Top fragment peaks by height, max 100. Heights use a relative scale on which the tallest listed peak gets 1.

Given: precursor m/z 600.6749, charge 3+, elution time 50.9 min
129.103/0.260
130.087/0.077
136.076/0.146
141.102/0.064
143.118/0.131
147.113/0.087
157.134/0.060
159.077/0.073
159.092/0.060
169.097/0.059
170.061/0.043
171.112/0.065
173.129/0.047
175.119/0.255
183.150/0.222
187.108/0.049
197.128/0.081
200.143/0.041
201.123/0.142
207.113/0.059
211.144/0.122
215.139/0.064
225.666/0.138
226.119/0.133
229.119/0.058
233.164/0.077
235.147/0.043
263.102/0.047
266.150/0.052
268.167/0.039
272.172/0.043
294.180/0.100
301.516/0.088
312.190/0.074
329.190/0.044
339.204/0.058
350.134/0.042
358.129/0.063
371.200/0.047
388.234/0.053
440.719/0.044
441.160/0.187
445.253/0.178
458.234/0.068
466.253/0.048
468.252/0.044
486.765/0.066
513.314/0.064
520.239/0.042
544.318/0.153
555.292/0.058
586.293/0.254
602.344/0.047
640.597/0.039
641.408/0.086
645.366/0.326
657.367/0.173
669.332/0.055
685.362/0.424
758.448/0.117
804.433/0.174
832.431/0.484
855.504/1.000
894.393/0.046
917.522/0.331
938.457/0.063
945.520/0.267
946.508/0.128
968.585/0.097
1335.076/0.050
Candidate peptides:
1) RTAEQVFIPLTVGGGVR (prob. 99%)
PTMs: none
Calculated monoisotopic mass: 1799.0054 Da
Backbone bonds with an ion: 12 of 16
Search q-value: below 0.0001
Species: Streptomyces peucetius
Residues whose order the peaks leave open: R1-A3, G14-V16
Peak annotations:
855.504,y9
832.431,b7
685.362,b6
917.522,a8
645.366,y7
945.520,b8
175.119,y1
586.293,b5
183.150,int(IP-CO)
445.253,y5
804.433,a7
657.367,a6
544.318,y6
201.123,int(TV)
211.144,int(IP)
758.448,y8
294.180,int(PLT-H2O)
968.585,y10
197.128,int(LT-H2O)
312.190,int(PLT)
458.234,b4
215.139,int(LT)
388.234,y4
371.200,y4-NH3
173.129,int(TV-CO)
329.190,b3

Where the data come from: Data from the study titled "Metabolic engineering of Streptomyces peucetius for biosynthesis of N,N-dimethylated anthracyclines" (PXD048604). Derived from Streptomyces peucetius subsp. caesius. The digest was prepared with trypsin. MS2 spectra: HCD, acquired on Q Exactive HF.